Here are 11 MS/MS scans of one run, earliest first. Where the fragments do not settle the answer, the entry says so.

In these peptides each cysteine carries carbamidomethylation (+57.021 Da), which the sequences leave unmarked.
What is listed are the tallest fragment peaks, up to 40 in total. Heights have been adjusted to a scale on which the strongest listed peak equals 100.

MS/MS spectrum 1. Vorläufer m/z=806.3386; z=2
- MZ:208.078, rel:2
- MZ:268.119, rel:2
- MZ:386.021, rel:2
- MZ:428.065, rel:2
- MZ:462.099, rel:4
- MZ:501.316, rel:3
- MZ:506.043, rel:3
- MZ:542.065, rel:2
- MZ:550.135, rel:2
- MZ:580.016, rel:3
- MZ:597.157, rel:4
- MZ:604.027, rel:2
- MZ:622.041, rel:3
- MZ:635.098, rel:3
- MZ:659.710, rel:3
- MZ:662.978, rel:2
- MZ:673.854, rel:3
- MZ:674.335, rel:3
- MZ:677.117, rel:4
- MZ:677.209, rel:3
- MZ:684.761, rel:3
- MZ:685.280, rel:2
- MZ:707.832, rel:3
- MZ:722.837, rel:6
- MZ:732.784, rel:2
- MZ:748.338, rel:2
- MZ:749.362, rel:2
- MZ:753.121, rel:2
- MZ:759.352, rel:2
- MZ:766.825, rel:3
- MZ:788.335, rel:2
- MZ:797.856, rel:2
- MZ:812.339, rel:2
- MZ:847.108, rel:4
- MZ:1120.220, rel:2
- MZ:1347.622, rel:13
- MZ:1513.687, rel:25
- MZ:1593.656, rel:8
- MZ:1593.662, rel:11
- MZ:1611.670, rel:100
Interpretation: S(+79.97)PHRSS(+79.97)PSDTRPK
Chance of being right: 50%
Could also be: S(+79.97)PHRSSPS(+79.97)DTRPK (confidence 25%); S(+79.97)PHRS(+79.97)SPSDTRPK (confidence 10%)
Positional isomers that this scan does not fully resolve.
Peak identities (top candidate): y4 at 501.32, y12-H3PO4^2 at 673.85, b11^2 at 684.76, y12^2 at 722.84, y11 at 1347.62, prec at 1611.67

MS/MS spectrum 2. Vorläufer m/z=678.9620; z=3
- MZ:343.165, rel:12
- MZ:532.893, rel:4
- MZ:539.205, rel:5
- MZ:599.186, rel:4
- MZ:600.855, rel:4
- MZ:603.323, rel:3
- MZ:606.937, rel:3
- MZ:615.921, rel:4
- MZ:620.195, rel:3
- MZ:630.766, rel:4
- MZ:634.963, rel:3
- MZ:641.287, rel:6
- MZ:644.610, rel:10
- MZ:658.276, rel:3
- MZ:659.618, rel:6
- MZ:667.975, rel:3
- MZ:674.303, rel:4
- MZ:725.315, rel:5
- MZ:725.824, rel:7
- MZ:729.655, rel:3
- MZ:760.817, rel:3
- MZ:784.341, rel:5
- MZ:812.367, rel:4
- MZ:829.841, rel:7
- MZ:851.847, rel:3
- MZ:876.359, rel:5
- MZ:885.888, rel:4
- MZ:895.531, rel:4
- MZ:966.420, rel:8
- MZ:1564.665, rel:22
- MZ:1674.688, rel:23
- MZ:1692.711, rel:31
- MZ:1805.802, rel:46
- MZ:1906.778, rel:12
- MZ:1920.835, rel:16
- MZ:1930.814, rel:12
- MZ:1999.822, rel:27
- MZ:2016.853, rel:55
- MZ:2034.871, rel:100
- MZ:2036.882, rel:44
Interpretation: NDIQDLHEY(+79.97)HSGYVHK
Chance of being right: 85%
Could also be: anything else (confidence 15%)
Peak identities: b3 at 343.17, y5 at 603.32, y11^2 at 725.32, b14^2 at 876.36, y12 at 1564.67, y13-H2O at 1674.69, y13 at 1692.71, y14 at 1805.80, y15 at 1920.84, prec at 2034.87

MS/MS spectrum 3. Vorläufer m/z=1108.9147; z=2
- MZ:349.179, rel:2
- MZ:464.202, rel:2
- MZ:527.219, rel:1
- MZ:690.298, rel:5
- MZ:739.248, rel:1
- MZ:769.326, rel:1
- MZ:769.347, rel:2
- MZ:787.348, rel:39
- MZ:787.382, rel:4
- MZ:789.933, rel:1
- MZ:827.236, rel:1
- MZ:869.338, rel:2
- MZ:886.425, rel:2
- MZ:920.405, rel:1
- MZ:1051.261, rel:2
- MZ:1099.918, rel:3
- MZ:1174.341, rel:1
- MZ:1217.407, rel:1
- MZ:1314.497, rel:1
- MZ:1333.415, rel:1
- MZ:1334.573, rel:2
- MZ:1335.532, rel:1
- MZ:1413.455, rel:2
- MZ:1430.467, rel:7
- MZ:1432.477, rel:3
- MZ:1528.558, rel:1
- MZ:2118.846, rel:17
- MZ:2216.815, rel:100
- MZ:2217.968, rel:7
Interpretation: GSSEQAES(+79.97)DNMDVPPEDDSK
Chance of being right: 85%
Could also be: anything else (confidence 15%)
Peak identities: y3 at 349.18, y4 at 464.20, y6 at 690.30, y7-H2O at 769.33, y7 at 787.35, y8 at 886.43, prec-H2O^2 at 1099.92, b13-NH3 at 1413.46, b13 at 1430.47, y13 at 1528.56

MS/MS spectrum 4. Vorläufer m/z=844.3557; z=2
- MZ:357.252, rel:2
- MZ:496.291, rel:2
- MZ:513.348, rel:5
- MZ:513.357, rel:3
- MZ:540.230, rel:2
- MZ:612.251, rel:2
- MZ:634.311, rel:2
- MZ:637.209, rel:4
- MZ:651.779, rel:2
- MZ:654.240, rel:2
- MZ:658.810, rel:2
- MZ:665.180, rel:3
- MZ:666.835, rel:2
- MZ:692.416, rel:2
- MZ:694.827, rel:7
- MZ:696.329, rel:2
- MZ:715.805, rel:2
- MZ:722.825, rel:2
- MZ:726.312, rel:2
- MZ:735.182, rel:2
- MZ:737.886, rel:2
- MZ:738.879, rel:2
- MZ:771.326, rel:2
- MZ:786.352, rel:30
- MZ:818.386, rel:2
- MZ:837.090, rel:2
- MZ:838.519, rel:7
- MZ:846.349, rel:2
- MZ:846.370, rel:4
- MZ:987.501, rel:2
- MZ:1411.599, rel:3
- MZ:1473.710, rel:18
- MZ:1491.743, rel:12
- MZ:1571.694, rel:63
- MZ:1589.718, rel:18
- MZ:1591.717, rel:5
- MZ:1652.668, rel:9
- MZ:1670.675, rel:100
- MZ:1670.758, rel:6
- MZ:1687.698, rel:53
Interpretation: QEES(+79.97)ES(+79.97)PVERPLK
Chance of being right: 90%
Peak identities: y3 at 357.25, y4 at 513.35, b5-H2O at 665.18, y11^2 at 715.81, y12-H2O^2 at 771.33, y7 at 838.52, y8-H2O at 987.50, prec at 1687.70

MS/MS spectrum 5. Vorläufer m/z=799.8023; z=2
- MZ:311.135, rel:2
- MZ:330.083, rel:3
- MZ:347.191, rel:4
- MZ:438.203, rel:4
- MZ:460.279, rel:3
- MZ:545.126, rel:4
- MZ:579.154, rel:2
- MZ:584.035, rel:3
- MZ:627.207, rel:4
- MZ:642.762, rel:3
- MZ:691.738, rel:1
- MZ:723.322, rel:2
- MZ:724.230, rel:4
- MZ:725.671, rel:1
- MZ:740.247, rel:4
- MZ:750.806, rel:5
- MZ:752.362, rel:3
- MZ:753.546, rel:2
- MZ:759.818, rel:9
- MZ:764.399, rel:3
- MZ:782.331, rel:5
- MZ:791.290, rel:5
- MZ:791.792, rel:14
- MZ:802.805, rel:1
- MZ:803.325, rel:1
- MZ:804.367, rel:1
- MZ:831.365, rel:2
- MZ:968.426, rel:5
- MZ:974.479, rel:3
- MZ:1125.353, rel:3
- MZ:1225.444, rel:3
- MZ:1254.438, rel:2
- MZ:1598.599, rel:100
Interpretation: NY(+79.97)SADHY(+79.97)LQEAK
Chance of being right: 70%
Could also be: NYS(+79.97)ADHY(+79.97)LQEAK (confidence 20%)
Positional isomers that this scan does not fully resolve.
Peak identities (top candidate): a2 at 330.08, y3 at 347.19, prec-H3PO4^2 at 750.81, prec-NH3^2 at 791.29, y6 at 831.37, y7 at 968.43, prec at 1598.60

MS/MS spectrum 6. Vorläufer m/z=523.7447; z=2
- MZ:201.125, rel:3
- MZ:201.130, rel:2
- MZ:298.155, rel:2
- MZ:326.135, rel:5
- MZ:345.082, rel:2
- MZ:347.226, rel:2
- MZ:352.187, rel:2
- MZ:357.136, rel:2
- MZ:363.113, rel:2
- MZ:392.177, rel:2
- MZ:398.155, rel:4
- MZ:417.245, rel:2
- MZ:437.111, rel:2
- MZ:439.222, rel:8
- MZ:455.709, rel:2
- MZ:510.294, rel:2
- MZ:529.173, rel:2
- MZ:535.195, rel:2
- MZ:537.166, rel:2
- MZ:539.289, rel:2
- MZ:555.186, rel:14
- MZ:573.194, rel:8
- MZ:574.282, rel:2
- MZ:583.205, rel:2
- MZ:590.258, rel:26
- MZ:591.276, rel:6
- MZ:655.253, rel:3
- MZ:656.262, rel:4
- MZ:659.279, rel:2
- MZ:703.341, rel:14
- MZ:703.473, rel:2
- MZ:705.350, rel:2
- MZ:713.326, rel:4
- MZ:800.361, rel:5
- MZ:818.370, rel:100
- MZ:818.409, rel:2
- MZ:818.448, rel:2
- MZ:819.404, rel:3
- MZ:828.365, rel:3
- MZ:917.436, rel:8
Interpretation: EVDIY(+79.97)TVK
Chance of being right: 99%
Peak identities: a2 at 201.13, b3-H2O at 326.14, Y(+79.97)T internal at 345.08, y3 at 347.23, b4-H2O at 439.22, DIY(+79.97)T internal at 573.19, y4 at 590.26, y5 at 703.34, y6-H2O at 800.36, y6 at 818.37, y7 at 917.44

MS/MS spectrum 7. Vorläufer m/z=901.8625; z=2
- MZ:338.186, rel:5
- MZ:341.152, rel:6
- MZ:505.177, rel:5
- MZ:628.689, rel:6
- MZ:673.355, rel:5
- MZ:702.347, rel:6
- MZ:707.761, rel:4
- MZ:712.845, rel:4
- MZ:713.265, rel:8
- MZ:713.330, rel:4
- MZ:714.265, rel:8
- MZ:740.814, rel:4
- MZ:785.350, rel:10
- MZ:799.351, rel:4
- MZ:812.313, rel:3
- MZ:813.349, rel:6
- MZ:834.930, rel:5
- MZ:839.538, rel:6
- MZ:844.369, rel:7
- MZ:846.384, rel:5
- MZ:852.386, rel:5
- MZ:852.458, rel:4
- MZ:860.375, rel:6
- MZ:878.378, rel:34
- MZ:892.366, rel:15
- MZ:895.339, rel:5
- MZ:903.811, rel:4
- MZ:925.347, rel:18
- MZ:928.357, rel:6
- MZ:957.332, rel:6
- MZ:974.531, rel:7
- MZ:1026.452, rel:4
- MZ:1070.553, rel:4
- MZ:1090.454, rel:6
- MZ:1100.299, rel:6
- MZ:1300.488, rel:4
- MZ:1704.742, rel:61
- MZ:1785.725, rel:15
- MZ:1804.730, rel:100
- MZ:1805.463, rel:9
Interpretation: YRS(+79.97)PEPDPY(+79.97)LSYR
Chance of being right: 25%
Could also be: YRS(+79.97)PEPDPYLSY(+79.97)R (confidence 25%); Y(+79.97)RSPEPDPY(+79.97)LSYR (confidence 15%); YRS(+79.97)PEPDPYLS(+79.97)YR (confidence 10%); anything else (confidence 25%)
Positional isomers that this scan does not fully resolve.
Peak identities (top candidate): y2 at 338.19, b5 at 713.27, y6-H2O at 860.38, y6 at 878.38, b7 at 925.35, y8 at 1090.45

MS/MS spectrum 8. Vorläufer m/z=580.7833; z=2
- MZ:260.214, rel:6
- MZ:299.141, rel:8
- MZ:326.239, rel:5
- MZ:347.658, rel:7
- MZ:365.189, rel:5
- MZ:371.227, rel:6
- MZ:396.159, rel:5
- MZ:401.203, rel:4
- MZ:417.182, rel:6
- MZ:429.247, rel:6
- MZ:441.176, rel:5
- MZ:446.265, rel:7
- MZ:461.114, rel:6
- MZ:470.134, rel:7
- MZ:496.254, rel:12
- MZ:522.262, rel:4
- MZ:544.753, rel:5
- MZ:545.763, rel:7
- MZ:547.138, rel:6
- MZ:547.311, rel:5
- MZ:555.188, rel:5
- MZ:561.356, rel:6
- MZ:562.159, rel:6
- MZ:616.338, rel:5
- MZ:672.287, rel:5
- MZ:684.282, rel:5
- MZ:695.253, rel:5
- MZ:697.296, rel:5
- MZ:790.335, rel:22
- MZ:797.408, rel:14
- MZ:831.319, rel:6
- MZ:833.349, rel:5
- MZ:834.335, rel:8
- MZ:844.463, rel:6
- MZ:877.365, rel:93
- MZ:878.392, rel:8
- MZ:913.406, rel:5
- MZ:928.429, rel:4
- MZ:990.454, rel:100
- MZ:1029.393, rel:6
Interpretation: AVISY(+79.97)TEGLK
Chance of being right: 99%
Peak identities: b4 at 371.23, TEGL internal at 401.20, y4 at 446.27, y5 at 547.31, b6-H2O at 697.30, y6 at 790.34, y7 at 877.37, y8 at 990.45

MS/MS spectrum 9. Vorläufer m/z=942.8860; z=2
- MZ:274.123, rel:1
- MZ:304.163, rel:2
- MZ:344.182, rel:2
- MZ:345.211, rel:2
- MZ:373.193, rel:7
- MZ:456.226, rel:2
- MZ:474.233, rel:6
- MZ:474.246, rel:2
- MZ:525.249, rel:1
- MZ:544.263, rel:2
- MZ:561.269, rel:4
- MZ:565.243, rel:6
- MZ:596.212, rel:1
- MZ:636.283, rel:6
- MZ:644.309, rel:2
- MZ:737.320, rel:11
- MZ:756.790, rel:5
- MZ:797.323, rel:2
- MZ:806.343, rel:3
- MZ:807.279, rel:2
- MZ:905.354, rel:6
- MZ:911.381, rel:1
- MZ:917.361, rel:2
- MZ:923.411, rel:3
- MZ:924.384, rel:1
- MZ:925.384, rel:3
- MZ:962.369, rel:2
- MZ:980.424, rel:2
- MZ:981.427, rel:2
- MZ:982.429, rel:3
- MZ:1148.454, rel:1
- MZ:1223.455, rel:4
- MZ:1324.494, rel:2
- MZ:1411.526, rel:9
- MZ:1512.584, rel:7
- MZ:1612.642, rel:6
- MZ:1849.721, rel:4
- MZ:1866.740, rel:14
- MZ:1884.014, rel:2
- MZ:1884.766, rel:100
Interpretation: GYVGDGLTCY(+79.97)GNIMER
Chance of being right: 50%
Could also be: GYVGDGLT(+79.97)CYGNIMER (confidence 5%); anything else (confidence 45%)
Positional isomers that this scan does not fully resolve.
Peak identities (top candidate): y2 at 304.16, b7-H2O at 644.31, y15-H2O^2 at 905.35, b9 at 923.41, y7 at 962.37, b11 at 1223.46, prec at 1884.77

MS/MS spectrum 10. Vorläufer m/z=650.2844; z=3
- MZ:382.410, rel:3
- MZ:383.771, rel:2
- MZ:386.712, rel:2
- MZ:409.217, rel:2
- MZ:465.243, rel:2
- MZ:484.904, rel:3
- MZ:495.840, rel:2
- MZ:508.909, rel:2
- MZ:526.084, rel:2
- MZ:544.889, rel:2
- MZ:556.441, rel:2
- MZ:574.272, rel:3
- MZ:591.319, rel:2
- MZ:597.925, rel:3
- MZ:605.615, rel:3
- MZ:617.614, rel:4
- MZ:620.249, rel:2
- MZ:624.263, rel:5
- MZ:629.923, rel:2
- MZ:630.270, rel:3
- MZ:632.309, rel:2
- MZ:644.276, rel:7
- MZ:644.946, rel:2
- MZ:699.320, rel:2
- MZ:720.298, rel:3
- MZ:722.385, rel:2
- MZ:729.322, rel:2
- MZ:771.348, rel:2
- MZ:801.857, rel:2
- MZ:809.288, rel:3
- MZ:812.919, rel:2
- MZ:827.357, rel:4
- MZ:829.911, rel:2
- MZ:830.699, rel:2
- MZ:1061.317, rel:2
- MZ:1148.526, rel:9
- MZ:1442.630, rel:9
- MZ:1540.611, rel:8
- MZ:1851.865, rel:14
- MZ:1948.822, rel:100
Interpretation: GTHLPES(+79.97)PKLEDFY(+79.97)R
Chance of being right: 90%
Peak identities: b4 at 409.22, b9-H3PO4^2 at 465.24, y8^2 at 574.27, prec-H3PO4^3 at 617.61, prec-H2O^3 at 644.28, y5 at 809.29, y12^2 at 827.36, y11-H3PO4 at 1442.63, y11 at 1540.61, prec at 1948.82

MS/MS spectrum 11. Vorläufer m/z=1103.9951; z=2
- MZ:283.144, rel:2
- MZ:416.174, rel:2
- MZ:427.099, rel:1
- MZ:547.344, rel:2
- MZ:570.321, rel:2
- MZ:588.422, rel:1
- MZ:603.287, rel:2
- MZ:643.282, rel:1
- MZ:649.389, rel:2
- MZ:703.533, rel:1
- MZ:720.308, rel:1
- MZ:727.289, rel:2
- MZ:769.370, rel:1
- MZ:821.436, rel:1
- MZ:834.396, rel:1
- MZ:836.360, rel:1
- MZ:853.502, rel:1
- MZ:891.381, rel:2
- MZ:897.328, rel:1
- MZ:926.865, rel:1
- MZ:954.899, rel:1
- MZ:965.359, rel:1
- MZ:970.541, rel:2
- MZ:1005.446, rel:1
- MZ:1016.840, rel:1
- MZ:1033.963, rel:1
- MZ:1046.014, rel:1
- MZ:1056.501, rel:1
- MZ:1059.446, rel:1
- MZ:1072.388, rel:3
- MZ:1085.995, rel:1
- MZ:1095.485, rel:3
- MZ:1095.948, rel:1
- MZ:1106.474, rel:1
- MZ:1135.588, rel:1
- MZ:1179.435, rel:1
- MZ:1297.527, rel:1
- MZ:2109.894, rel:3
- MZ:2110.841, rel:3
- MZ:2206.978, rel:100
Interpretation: AASADSTTEGT(+79.97)PADGFTVLSTK
Chance of being right: 45%
Could also be: AASADSTT(+79.97)EGTPADGFTVLSTK (confidence 5%); anything else (confidence 50%)
Positional isomers that this scan does not fully resolve.
Peak identities (top candidate): b4-H2O at 283.14, b5 at 416.17, y5 at 547.34, b10 at 891.38, y21-H2O^2 at 1059.45, b11 at 1072.39, prec-NH3^2 at 1095.49, y11 at 1135.59, prec at 2206.98

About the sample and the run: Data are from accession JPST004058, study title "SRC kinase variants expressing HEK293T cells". organism=Homo sapiens. Proteolytic enzyme: trypsin.